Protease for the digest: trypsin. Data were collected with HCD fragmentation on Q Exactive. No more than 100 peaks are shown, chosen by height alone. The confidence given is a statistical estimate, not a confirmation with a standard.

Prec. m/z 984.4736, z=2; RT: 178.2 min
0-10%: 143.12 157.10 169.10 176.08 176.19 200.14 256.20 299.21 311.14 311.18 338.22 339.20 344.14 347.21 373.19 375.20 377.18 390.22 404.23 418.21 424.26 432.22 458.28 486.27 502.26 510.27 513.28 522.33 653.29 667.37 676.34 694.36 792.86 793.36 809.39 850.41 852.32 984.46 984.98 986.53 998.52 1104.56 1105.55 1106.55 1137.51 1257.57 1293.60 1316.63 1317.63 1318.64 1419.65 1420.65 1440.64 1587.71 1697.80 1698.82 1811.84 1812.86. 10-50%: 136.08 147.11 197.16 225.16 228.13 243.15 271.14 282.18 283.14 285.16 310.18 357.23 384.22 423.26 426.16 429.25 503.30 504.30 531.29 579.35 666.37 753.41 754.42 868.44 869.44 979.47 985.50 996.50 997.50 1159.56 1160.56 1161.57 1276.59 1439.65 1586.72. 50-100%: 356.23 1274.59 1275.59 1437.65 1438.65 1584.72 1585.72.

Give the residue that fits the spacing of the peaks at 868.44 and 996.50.
Between the peaks lies a gap of 128.06, matching glutamine (Q), for which the residue mass is 128.06.

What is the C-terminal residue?
Lysine (K)

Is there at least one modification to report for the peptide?
No modification to report.

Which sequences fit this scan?
GVGGIFYDYQDSSGVLYK
How sure: very high, 99%
Other possibilities: n/a

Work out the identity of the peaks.
136.08 (immonium Y) | 147.11 (y1) | 157.10 (b2) | 228.13 (int GGI) | 243.15 (a4) | 271.14 (b4) | 283.14 (int FY-CO) | 310.18 (y2) | 311.14 (int FY) | 311.18 (y2 13C) | 356.23 (a5) | 357.23 (a5 13C) | 375.20 (int GGIF) | 384.22 (b5) | 423.26 (y3) | 424.26 (y3 13C) | 426.16 (int FYD) | 503.30 (a6) | 504.30 (a6 13C) | 513.28 (b6-H2O) | 522.33 (y4) | 531.29 (b6) | 579.35 (y5) | 676.34 (b7-H2O) | 694.36 (b7) | 753.41 (y7) | 754.42 (y7 13C) | 792.86 (y13++) | 793.36 (y13++ 13C) | 809.39 (b8) | 868.44 (y8) | 869.44 (y8 13C) | 979.47 (y9-NH3) | 996.50 (y9) | 997.50 (y9 13C) | 998.52 (y9 13C2) | 1159.56 (y10) | 1160.56 (y10 13C) | 1161.57 (y10 13C2) | 1257.57 (y11-NH3) | 1274.59 (y11) | 1275.59 (y11 13C) | 1276.59 (y11 13C2) | 1419.65 (y12-H2O) | 1420.65 (y12-H2O 13C) | 1437.65 (y12) | 1438.65 (y12 13C) | 1439.65 (y12 13C2) | 1440.64 (y12 13C3) | 1584.72 (y13) | 1585.72 (y13 13C) | 1586.72 (y13 13C2) | 1587.71 (y13 13C3) | 1697.80 (y14) | 1811.84 (y16)

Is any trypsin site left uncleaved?
No site was missed.

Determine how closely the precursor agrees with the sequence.
The calculated m/z comes out at 984.4729, for an error of +0.7 ppm.

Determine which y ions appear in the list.
y1, y2, y3, y4, y5, y7, y8, y9, y10, y11, y12, y13, y14 and y16.

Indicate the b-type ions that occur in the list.
b2, b4, b5, b6, b7 and b8.